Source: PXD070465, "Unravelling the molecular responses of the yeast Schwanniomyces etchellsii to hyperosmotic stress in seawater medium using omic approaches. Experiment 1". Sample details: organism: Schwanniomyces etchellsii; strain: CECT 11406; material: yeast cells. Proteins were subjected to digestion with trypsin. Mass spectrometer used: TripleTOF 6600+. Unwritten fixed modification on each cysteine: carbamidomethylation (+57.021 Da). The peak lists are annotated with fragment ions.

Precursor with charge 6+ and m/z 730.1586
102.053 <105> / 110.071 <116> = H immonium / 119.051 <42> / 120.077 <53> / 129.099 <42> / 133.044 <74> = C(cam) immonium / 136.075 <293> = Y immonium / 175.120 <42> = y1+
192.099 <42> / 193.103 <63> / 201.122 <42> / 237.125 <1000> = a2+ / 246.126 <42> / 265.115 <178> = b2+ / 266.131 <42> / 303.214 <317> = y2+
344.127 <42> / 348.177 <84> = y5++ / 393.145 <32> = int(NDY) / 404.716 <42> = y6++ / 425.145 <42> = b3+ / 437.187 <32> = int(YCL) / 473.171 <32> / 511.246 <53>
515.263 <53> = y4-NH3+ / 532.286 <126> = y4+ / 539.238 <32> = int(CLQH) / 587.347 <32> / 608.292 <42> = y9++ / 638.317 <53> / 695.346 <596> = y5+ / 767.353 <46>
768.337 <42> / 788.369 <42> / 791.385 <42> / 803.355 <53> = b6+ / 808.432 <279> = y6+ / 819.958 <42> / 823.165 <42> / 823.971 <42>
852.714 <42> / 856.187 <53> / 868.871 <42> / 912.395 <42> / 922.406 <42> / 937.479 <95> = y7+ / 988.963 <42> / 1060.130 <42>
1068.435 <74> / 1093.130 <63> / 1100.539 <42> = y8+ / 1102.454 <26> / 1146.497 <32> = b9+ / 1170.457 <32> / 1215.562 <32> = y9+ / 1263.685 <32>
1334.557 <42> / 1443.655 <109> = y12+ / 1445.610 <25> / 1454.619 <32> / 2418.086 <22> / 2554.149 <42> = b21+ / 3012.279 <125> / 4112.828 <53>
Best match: TYCLQHVEDEGFTEIHFFGDKSYEGGNDYEIYNDKR
Match probability: 0.90
Molecular formula: C194H271N49O66S
Calculated monoisotopic mass: 4374.9076 Da
Order not shown by the fragments: T1-Y2, L4-H6, V7-D9, E10-K21, S22-E24, G25-N27, N33-D34